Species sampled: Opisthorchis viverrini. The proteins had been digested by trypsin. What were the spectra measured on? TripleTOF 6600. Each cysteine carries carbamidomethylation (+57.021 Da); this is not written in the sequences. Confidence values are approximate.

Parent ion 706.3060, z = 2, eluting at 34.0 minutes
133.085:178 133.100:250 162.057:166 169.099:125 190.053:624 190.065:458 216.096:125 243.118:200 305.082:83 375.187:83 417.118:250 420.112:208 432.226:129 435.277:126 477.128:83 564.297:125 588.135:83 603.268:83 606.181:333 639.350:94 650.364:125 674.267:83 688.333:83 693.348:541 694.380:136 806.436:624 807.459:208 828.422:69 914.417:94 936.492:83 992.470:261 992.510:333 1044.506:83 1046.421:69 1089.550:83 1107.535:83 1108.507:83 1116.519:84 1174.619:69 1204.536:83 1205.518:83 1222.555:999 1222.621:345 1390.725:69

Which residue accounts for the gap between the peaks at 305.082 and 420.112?
The gap amounts to 115.030; the matching residue is aspartate (D) at residue mass 115.027.

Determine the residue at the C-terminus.
R, arginine.

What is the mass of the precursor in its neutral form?
The neutral mass is 1410.597 Da, from (m/z − 1.00728) × 2.

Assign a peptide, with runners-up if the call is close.
(ac)-M(ox)DDGEIEELFR (0.99)

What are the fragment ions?
435.277 [y3]; 693.348 [y5]; 806.436 [y6]; 992.510 [y8]; 1107.535 [y9]; 1222.555 [y10]; 190.053 [b1]; 305.082 [b2]; 420.112 [b3]; 477.128 [b4]; 606.181 [b5]; 1204.536 [y10-H2O]; 1205.518 [y10-NH3]; 603.268 [y10-NH3²⁺]; 162.057 [a1]

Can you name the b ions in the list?
b1, b2, b3, b4 and b5.

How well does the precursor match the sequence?
With a calculated m/z of 706.3059, the error comes to +0.1 ppm.

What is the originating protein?
EF hand (X801_07012, A0A1S8WS52), residues 1 to 11.

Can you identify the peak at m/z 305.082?
The peak at m/z 305.082 is the ion b2, which here means the first 2 residues (MD), charge 1+.